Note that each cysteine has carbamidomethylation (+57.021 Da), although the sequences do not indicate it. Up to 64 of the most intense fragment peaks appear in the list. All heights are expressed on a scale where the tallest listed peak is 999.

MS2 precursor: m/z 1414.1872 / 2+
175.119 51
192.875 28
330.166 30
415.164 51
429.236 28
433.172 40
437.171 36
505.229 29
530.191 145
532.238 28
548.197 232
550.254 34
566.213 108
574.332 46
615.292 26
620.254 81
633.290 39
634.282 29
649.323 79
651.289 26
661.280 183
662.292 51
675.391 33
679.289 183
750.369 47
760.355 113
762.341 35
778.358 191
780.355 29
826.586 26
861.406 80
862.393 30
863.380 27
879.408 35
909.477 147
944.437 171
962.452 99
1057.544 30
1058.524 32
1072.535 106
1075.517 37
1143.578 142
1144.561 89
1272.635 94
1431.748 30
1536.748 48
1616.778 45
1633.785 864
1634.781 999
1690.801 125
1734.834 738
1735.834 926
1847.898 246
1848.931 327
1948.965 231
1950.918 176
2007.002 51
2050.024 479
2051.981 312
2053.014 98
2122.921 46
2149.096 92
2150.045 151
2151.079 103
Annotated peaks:
y(1)	175.119
internal TDL	330.166
internal TDLV	429.236
b(4)-H2O	433.172
b(5)-H2O	548.197
b(5)	566.213
y(5)	574.332
b(6)-H2O	661.280
y(6)	675.391
b(6)	679.289
a(7)	750.369
b(7)-H2O	760.355
b(7)	778.358
b(8)-H2O	861.406
b(8)	879.408
y(8)	909.477
b(9)-H2O	962.452
y(9)	1072.535
b(10)-H2O	1075.517
y(10)	1143.578
y(11)	1272.635
y(13)	1536.748
y(14)-NH3	1616.778
y(14)	1633.785
y(14) 13C	1634.781
y(15)	1734.834
y(15) 13C	1735.834
y(16)	1847.898
y(17)	1948.965
y(18)	2050.024
y(19)	2149.096
Possible sequences:
  EGYTDLVTTITPTYEAYSFTGTLQR (prob. 99%)
Elemental formula: C127H191N29O44; Error: -0.0 ppm; Matched intensity: 72%; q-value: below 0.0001; Protein: Protein kinase domain-containing protein (B9G79_03640, A0A1Z3N5I6); Location: 553-577; Neutral mass: 2826.360 Da; Order not shown by the fragments: E1-D5, T13-Y14, S18-F19, G21-Q24

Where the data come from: The protease used was trypsin. Fragmentation type: HCD.